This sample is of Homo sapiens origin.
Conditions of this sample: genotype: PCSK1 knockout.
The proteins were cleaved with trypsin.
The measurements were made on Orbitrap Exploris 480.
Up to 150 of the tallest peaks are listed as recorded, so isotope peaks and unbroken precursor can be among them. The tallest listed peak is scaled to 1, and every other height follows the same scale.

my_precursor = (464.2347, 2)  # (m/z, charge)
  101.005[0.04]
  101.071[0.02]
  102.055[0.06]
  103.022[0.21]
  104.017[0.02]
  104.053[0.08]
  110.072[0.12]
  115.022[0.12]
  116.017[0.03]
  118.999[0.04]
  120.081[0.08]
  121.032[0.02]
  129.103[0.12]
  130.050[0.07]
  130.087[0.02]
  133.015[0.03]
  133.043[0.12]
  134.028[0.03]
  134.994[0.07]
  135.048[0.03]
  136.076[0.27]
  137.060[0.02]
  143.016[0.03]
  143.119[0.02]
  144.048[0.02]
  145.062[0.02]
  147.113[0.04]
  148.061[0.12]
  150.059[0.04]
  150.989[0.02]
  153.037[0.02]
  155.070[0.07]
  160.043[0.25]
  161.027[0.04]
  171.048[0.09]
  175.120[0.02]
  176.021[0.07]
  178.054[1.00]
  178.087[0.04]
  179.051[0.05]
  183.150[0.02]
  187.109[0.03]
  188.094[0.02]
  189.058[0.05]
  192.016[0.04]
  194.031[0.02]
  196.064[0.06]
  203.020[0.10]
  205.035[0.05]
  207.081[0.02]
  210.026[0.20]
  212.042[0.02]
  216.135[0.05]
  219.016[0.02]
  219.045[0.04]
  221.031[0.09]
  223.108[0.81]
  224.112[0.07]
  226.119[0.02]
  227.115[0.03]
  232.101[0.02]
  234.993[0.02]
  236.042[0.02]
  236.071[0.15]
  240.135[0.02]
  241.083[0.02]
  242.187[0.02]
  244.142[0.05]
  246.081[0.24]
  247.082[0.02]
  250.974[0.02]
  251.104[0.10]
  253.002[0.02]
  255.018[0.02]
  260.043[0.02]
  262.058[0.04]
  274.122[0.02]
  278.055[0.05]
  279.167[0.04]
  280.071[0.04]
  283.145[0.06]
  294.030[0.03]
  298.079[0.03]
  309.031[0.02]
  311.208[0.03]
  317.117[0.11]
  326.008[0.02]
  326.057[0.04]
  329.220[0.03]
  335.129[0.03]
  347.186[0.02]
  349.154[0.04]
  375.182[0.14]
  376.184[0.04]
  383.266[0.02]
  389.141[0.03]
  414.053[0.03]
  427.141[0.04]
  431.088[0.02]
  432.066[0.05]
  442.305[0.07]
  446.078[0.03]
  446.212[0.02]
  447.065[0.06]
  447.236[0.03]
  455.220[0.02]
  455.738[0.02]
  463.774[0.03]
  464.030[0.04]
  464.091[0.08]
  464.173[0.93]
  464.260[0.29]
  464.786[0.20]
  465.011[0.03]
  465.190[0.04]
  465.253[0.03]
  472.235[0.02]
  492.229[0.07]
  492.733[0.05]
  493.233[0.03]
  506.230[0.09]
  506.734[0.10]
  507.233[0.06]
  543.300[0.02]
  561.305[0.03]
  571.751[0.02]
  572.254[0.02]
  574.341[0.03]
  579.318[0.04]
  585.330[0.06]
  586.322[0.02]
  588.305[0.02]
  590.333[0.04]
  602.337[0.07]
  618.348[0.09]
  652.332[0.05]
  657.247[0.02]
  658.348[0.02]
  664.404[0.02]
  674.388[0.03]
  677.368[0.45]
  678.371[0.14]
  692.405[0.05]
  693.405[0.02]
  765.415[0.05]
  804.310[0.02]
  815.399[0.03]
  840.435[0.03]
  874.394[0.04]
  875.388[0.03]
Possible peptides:
- SYSKLLC(cam)G | medium, 65%
Measured neutral mass: 926.455 Da
Peaks accounted for: 236.071: y2, 349.154: y3, 590.333: y5, 677.368: y6, 840.435: y7, 251.104: b2, 579.318: b5, 692.405: b6, 561.305: b5-H2O, 674.388: b6-H2O, 223.108: a2, 664.404: a6, 455.220: parent-H2O^2, 311.208: int(SKL-H2O), 329.220: int(SKL), 442.305: int(SKLL), 133.043: imm(C(cam)), 136.076: imm(Y), 224.112: a2 iso1, 678.371: y6 iso1, 693.405: b6 iso1